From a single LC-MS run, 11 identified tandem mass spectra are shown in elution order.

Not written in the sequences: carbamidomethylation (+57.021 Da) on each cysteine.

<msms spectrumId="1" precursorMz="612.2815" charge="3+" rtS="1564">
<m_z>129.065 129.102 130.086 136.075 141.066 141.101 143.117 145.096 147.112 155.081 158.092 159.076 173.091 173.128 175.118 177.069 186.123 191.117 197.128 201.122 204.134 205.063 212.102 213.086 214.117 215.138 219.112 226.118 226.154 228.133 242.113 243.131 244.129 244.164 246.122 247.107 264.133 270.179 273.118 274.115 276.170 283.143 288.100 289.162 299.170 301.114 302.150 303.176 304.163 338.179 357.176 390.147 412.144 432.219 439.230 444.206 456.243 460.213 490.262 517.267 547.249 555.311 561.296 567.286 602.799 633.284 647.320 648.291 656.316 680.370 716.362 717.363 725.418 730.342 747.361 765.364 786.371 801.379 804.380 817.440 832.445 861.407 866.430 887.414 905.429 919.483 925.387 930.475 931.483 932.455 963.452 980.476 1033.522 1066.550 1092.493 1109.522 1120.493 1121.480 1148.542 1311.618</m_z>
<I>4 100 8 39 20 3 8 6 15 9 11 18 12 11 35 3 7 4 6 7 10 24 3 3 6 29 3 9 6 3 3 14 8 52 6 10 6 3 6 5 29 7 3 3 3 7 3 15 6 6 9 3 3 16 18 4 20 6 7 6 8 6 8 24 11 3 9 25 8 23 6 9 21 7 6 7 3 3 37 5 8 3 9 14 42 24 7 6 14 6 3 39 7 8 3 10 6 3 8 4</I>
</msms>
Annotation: 905.429 y8, 136.075 immonium Y, 804.380 y7, 175.118 y1, 648.291 y5, 205.063 b2, 141.066 b2-64, 432.219 y3, 303.176 y2, 887.414 y8-18, 158.092 y1-17, 1148.542 y10, 547.249 y4, 656.316 y11(2+), 730.342 y6-17, 1033.522 y9, 765.364 y13(2+), 747.361 y6, 517.267 y9(2+), 1311.618 y11, 242.113 b3-64, 177.069 a2, 288.100 b3-18, 786.371 y7-18
Candidates, best first:
- M(ox)GTAFYDKTGVTDEQR - near certain
Molecular formula: C77H119N21O29S
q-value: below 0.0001
Organism: Phaeodactylum tricornutum
Order taken from the database: M1-G2, A4-F5

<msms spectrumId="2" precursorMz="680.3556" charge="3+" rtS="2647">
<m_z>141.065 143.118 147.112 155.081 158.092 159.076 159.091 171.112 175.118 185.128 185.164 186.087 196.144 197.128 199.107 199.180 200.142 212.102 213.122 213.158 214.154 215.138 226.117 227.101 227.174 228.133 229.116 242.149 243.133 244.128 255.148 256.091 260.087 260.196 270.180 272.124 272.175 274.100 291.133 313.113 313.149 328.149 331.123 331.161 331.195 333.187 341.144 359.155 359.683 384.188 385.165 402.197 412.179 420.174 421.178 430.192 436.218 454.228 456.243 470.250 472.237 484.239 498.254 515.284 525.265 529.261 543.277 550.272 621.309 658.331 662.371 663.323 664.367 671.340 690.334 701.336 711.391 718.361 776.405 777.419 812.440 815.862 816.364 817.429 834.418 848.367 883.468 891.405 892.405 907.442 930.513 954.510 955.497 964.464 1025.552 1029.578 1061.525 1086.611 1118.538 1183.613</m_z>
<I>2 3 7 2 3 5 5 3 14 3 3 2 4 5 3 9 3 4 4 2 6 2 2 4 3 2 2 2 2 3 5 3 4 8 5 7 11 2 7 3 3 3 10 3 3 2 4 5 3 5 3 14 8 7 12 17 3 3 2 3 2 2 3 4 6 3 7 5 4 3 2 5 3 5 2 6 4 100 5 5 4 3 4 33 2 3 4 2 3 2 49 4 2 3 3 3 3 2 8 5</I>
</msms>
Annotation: 175.118 y1, 272.175 a2, 671.340 b7, 1183.613 y13, 159.091 immonium W, 954.510 y10, 883.468 y9, 812.440 y8, 711.391 y7, 1025.552 y11, 470.250 y4, 158.092 y1-17, 333.187 y3
Candidates, best first:
- WIGTAAANAGTAAATGALHGTR - very likely
Molecular formula: C87H139N29O28
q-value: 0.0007
Organism: Phaeodactylum tricornutum
Order taken from the database: W1-A7, N8-A9, G10-T11, G16-L18, G20-T21

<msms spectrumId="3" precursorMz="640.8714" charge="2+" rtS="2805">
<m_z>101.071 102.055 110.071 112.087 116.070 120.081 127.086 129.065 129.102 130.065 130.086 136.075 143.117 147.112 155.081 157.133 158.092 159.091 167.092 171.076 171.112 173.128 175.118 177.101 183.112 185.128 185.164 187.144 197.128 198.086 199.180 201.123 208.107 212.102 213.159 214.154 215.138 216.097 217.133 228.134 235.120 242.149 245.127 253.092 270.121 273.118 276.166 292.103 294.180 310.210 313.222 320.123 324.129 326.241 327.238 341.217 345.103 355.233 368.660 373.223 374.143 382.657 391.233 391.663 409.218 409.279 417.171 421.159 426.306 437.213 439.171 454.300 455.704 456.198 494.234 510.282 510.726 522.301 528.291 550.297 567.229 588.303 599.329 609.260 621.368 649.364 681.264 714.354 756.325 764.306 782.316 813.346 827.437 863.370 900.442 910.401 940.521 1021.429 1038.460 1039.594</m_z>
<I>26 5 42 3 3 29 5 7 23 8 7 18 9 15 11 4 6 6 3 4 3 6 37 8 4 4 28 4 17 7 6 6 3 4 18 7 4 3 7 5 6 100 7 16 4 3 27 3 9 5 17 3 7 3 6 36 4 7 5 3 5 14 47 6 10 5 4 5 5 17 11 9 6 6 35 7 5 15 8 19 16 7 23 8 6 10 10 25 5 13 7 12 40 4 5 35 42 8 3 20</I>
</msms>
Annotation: 242.149 b3, 391.233 y3, 110.071 immonium H, 940.521 y8, 827.437 y7, 341.217 b4, 120.081 immonium F, 185.164 IV-28 internal, 101.071 a2, 714.354 y6, 599.329 y5, 129.102 y1-18, 1039.594 y9, 213.159 IV internal, 313.222 a4, 147.112 y1, 294.180 y2, 454.300 b5, 528.291 y4, 214.154 a3, 130.086 y1-17, 245.127 PF internal, 217.133 PF-28 internal, 324.129 DAH internal, 510.282 y4-18, 129.065 b2, 235.120 HP internal, 426.306 a5, 157.133 AI-28 internal, 185.128 AI internal, 373.223 y3-18, 326.241 IVL internal
Candidates, best first:
- GAIVLIDAHPFK - near certain
Molecular formula: C61H97N15O15
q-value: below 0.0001
Organism: Phaeodactylum tricornutum
Order taken from the database: G1-A2
Probably mixed in: HDWQNTVQPGFDGFDR/3 at m/z 640.29, with 175.118 y1, 253.092 b2, 437.213 y3, 439.171 b3, 494.234 y4, 567.229 b4, 609.260 y5, 756.325 y6, 782.316 b6, 813.346 y7, 910.401 y8, 1038.460 y9

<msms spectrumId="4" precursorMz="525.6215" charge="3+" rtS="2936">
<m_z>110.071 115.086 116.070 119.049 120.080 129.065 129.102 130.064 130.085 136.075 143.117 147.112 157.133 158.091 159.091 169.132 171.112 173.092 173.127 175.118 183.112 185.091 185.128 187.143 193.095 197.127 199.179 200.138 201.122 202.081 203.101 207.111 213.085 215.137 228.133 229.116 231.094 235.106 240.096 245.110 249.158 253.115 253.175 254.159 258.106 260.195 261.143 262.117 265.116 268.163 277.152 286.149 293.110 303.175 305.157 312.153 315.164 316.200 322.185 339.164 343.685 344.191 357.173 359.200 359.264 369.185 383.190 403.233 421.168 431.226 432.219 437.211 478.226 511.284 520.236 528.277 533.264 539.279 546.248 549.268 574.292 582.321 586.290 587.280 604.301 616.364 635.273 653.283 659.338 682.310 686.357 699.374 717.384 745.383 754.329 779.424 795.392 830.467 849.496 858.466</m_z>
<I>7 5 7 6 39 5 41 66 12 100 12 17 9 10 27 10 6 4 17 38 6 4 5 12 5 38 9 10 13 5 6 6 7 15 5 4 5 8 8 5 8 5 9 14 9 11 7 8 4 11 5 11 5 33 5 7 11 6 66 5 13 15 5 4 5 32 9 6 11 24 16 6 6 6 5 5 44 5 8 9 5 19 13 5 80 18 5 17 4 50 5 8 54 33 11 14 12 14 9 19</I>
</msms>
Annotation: 136.075 immonium Y, 604.301 y5, 717.384 y6, 533.264 y4, 175.118 y1, 303.175 y2, 745.383 b7, 431.226 PVAY internal, 582.321 b6, 858.466 b8, 432.219 y3, 830.467 y7, 586.290 y5-18, 268.163 PVA internal, 286.149 y2-17, 315.164 b3, 200.138 b2, 158.091 y1-17, 383.190 DPVA internal, 699.374 y6-18, 312.153 DPV internal, 183.112 b2-17, 511.284 b5, 587.280 y5-17
Candidates, best first:
- AKDPVAYLLATEQR - near certain
Molecular formula: C70H115N19O22
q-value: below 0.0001
Organism: Phaeodactylum tricornutum
Order taken from the database: A1-K2, P4-V5

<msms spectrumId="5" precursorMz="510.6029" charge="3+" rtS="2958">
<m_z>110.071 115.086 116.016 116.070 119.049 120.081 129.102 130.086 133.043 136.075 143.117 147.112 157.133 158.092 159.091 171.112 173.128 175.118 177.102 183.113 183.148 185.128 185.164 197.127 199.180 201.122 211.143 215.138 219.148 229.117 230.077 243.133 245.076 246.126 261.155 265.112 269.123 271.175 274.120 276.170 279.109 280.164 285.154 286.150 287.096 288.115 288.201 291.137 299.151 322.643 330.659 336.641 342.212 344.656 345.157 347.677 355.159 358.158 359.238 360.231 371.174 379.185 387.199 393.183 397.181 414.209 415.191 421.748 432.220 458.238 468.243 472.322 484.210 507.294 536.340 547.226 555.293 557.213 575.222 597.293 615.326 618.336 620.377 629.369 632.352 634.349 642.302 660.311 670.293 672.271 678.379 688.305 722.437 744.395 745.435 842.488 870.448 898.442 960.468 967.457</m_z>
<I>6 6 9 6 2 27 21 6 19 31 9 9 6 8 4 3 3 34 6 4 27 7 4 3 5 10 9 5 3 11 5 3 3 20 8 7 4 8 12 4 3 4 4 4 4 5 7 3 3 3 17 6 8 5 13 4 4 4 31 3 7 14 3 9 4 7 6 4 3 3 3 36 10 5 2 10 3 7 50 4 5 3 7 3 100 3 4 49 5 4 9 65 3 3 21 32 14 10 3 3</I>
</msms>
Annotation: 632.352 y5, 688.305 b5, 575.222 b4, 660.311 a5, 472.322 y4, 175.118 y1, 842.488 y7, 359.238 y3, 183.148 LP-28 internal, 745.435 y6, 246.126 CL-28 internal, 133.043 immonium C(cam), 870.448 a7, 345.157 CIA internal, 274.120 CL internal, 898.442 b7, 547.226 a4, 211.143 LP internal, 393.183 b6(2+), 158.092 y1-17, 342.212 y3-17, 271.175 y2-17, 288.201 y2, 371.174 CLP internal, 185.128 IA internal, 557.213 b4-18, 157.133 IA-28 internal, 415.191 b3, 615.326 y5-17, 288.115 b4(2+), 670.293 b5-18, 344.656 b5(2+), 421.748 y7(2+), 269.123 b2-17, 286.150 b2, 397.181 b3-18, 279.109 b4-18(2+), 458.238 ICIA internal, 387.199 a3, 555.293 PICIA internal
Candidates, best first:
- ERECLPICIALR - near certain
Molecular formula: C64H112N20O19S2
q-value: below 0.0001
Organism: Phaeodactylum tricornutum
Order taken from the database: E1-R2

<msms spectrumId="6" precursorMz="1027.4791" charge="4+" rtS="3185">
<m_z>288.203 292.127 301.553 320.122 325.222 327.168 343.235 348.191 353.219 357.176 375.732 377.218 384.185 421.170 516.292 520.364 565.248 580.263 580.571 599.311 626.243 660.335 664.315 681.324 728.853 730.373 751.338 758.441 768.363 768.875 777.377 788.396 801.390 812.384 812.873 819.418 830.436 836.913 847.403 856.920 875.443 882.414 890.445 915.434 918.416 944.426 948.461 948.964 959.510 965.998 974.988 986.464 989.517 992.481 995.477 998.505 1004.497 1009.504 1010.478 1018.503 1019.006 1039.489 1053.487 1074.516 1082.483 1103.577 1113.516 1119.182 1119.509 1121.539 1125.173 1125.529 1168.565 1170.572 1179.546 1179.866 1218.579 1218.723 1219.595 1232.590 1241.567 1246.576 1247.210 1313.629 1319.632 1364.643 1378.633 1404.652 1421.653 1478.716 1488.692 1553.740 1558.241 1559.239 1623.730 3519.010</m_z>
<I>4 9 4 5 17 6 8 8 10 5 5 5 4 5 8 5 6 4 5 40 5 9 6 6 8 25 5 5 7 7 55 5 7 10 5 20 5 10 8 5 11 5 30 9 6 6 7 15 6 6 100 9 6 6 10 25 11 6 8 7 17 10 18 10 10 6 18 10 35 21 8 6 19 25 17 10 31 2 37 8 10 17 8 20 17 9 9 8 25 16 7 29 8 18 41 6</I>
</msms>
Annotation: 777.377 y14(2+), 890.445 y8, 1553.740 y14, 1421.653 y25(2+), 819.418 y7, 1313.629 y23(2+), 1053.487 y18(2+), 1319.632 y12, 353.219 b4-18, 915.434 y16(2+), 1232.590 y11, 728.853 y13(2+), 1558.241 y27(2+), 801.390 y7-18, 768.363 y14-18(2+), 768.875 y14-17(2+), 989.517 y9, 1103.577 y10, 992.481 b9, 377.218 FTK internal, 421.170 YQE internal
Candidates, best first:
- LGTVSNYQECLSESGFTKFEFEPHSENVASHYGTVR - very likely
Molecular formula: C180H264N48O61S
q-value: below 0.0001
Organism: Phaeodactylum tricornutum
Order taken from the database: L1-E9, C10-L11, S12-E13, S14-K18, F19-E20, F21-E22, S30-R36

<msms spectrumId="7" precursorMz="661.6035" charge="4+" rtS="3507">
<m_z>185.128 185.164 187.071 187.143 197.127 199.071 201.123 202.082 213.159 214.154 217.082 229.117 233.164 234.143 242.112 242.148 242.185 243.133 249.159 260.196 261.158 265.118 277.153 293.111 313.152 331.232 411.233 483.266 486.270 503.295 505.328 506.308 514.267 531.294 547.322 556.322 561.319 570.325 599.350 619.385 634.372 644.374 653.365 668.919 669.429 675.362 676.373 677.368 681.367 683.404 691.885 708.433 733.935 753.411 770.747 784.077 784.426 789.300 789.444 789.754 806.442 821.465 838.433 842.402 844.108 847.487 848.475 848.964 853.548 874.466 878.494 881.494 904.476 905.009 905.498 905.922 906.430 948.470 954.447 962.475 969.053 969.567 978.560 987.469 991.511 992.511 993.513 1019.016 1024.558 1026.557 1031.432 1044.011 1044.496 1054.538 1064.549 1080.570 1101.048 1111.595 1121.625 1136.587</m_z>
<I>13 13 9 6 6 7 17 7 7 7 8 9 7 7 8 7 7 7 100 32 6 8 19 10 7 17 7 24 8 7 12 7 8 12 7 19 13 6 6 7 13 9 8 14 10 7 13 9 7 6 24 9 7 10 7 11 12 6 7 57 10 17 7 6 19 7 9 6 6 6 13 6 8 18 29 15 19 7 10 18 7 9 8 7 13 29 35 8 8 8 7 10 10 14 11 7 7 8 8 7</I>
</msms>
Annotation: 249.159 a2, 789.754 y22(3+), 260.196 y2, 277.153 b2, 844.108 y23(3+), 905.009 y16(2+), 331.232 y3, 668.919 y12(2+), 505.328 y9(2+), 1044.011 b19(2+), 1026.557 y18(2+), 969.053 y17(2+), 847.487 y15(2+), 202.082 GGS internal, 770.747 y21(3+), 619.385 y11(2+), 242.185 y2-18, 853.548 y8
Candidates, best first:
- LYGGSNDKDDLEVIDRPAQLLALK - near certain
Molecular formula: C116H191N31O39
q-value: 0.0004
Organism: Phaeodactylum tricornutum
Order taken from the database: G4-N6, D10-E12, I14-D15, P17-Q19, L23-K24

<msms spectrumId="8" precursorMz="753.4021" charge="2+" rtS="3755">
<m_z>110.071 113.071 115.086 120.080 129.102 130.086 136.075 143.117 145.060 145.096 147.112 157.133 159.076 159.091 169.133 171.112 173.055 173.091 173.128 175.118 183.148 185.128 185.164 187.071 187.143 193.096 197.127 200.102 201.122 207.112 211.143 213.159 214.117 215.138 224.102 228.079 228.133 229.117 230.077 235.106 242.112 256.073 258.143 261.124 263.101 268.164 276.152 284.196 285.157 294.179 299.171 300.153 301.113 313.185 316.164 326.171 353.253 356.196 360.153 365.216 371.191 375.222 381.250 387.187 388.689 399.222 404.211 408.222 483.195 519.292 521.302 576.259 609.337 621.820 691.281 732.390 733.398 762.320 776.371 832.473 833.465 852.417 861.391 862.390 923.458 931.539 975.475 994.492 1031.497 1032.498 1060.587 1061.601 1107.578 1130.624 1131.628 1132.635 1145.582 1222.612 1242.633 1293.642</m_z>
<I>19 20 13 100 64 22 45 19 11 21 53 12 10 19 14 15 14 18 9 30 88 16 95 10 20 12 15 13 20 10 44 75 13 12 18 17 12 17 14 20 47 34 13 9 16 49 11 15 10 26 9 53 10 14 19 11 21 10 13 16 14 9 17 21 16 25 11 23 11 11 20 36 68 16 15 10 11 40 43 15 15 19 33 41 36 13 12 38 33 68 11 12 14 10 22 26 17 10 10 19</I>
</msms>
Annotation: 120.080 immonium F, 185.164 a2, 213.159 b2, 609.337 y5, 129.102 y1-18, 147.112 y1, 300.153 LAD internal, 994.492 y9, 923.458 y8, 294.179 y2, 399.222 b4, 130.086 y1-17, 1293.642 y12, 852.417 y7, 316.164 PFA internal, 365.216 y3, 284.196 b3, 371.191 ADLA internal, 1107.578 y10, 1222.612 y11
Candidates, best first:
- VLADLAANEPFAFK - near certain
Molecular formula: C71H108N16O20
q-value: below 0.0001
Organism: Phaeodactylum tricornutum
Order taken from the database: V1-L2, N8-E9, P10-F11

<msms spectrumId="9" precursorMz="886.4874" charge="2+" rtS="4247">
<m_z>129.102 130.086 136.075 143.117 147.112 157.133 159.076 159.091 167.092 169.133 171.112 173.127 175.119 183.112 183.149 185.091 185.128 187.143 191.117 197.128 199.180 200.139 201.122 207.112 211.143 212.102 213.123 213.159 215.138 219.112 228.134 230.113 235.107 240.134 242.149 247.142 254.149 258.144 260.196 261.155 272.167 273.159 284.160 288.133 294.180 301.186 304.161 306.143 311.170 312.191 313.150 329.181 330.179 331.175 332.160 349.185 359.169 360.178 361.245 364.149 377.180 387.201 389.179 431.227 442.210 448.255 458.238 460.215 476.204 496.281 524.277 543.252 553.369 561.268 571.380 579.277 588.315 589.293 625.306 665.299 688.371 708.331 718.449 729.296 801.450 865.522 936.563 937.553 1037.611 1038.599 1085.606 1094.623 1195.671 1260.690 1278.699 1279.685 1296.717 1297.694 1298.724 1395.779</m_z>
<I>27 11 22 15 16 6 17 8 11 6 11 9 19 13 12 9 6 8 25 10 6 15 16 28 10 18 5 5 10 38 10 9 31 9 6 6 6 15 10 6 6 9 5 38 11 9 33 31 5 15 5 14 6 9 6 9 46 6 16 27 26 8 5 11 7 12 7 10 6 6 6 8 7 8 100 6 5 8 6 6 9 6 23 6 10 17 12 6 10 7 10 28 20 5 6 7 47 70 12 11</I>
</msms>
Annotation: 571.380 y5, 1296.717 y12, 359.169 b4-18, 288.133 b3-18, 219.112 b2, 306.143 b3, 1094.623 y10, 129.102 y1-18, 377.180 b4, 191.117 a2, 718.449 y6, 1195.671 y11, 212.102 ASA-18 internal, 865.522 y7, 147.112 y1, 361.245 y3, 258.144 SAV internal, 312.191 PLT internal, 329.181 ASAV internal, 936.563 y8, 1395.779 y13, 294.180 PLT-18 internal, 130.086 y1-17, 260.196 y2, 1037.611 y9, 230.113 ASA internal, 349.185 a4, 240.134 SAV-18 internal, 553.369 y5-18, 1279.685 y12-17, 458.238 b5-18, 1278.699 y12-18
Candidates, best first:
- FASAVTTGTAFFPLTIK - near certain
Molecular formula: C85H130N18O23
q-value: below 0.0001
Organism: Phaeodactylum tricornutum
Order taken from the database: F1-A2, P13-L14

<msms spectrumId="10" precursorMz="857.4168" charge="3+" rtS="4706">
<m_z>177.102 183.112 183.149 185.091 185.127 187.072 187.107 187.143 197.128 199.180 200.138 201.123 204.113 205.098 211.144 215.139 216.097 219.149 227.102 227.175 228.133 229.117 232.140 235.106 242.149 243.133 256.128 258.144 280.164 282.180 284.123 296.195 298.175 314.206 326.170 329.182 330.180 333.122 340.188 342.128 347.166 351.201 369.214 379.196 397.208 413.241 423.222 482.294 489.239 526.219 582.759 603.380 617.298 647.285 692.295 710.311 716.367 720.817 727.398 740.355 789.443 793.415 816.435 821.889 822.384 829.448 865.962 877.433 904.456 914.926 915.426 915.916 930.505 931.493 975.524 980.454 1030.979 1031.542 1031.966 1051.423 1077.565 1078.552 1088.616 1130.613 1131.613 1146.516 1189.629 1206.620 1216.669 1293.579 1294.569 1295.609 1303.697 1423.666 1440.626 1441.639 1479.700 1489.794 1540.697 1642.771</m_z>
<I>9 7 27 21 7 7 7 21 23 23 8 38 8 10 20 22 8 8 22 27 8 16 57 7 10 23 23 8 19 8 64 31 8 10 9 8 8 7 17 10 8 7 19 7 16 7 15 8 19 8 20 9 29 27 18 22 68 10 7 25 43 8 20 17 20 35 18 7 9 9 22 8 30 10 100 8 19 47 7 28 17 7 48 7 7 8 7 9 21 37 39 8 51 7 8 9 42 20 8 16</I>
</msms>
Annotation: 284.123 b3, 1479.700 y13, 740.355 y13(2+), 256.128 a3, 1030.979 y17(2+), 369.214 a4, 1077.565 y9, 397.208 b4, 423.222 y3, 1206.620 y10, 793.415 y6, 980.454 y16(2+), 258.144 y2-18, 379.196 b4-18
Candidates, best first:
- GPELLTM(ox)WFGESEANVRDVFEK - very likely
Molecular formula: C115H172N28O37S
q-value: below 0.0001
Organism: Phaeodactylum tricornutum
Order taken from the database: G1-E3, M7-F9, G10-S12, A14-V16, R17-V19, F20-K22

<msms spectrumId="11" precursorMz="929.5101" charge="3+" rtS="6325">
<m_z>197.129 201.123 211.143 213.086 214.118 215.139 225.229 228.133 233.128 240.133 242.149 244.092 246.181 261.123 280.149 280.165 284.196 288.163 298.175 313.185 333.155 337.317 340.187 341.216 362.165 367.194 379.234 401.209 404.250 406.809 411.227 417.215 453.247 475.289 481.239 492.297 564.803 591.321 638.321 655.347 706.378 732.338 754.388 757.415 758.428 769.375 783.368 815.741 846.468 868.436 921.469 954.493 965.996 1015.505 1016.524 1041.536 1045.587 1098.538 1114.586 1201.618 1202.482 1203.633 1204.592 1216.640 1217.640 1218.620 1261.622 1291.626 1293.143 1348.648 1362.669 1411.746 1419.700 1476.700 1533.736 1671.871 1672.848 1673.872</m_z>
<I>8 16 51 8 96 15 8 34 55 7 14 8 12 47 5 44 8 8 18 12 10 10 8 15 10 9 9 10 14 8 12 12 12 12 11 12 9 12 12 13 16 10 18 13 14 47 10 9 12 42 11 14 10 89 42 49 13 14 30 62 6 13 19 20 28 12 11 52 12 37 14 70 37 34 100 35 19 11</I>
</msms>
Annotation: 1015.505 y9, 1411.746 y13, 1201.618 y11, 769.375 y7, 280.165 PLS-18 internal, 868.436 y8, 1671.871 y15, 1114.586 y10, 298.175 PLS internal, 706.378 y13(2+), 341.216 LVQ internal, 242.149 AIG internal, 404.250 y4, 757.415 b7-18, 417.215 GVPY internal, 246.181 y2, 846.468 b8, 284.196 b3
Candidates, best first:
- ALVQLSYAIGVPYPLSVFVDSYGTVK - very likely
Molecular formula: C133H204N28O37
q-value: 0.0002
Organism: Phaeodactylum tricornutum
Order taken from the database: A1-V3, Q4-A8, I9-V11, P12-Y13, P14-L15, D20-Y22, G23-T24, V25-K26

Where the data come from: Organism(s): Phaeodactylum tricornutum. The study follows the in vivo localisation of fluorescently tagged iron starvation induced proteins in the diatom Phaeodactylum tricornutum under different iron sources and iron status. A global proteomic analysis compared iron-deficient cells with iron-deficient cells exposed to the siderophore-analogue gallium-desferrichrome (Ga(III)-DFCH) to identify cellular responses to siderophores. Sample details: material: cells. Enzymatic digestion was performed using trypsin. Mass spectrometer used: Q Exactive Plus.